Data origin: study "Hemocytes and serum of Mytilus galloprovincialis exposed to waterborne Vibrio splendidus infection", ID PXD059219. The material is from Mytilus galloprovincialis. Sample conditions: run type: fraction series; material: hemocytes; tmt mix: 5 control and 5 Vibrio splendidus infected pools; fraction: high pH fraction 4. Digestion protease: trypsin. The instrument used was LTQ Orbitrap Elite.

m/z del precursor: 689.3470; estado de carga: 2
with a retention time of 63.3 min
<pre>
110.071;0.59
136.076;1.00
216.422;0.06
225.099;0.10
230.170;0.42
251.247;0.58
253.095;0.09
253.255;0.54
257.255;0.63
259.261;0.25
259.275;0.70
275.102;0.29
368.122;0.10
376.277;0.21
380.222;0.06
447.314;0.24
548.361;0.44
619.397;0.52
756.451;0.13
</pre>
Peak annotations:
ion	m/z
y1+ +K[TMT6plex]	376.28
y2+ +A	447.31
y3+ +T	548.36
y4+ +A	619.40
y5+ +H	756.45
b2-H2O+	275.10
DH-CO internal	225.10
DH internal	253.10
DDH internal	368.12
H immonium	110.07
Y immonium	136.08
whole tag	230.17
Matches:
* [Acetyl]-SYVDDHATAK[TMT6plex] (prob. 0.99)
Modified residues: acetylation on the N-terminus and a TMT 6/10/11-plex tag on K10
Formula: C57[13C]4H93N14[15N]O21
Calculated mass: 1376.6775 Da
Error: +1.4 ppm
Share of listed intensity explained: 59%
Backbone bonds with an ion: 5 of 9
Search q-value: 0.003
Protein: Serine/threonine-protein phosphatase (MGAL_10B063881, A0A8B6HGT0)
Position in protein: 2-11
Protein's organism: Mytilus galloprovincialis
Measured neutral mass: 1376.679 Da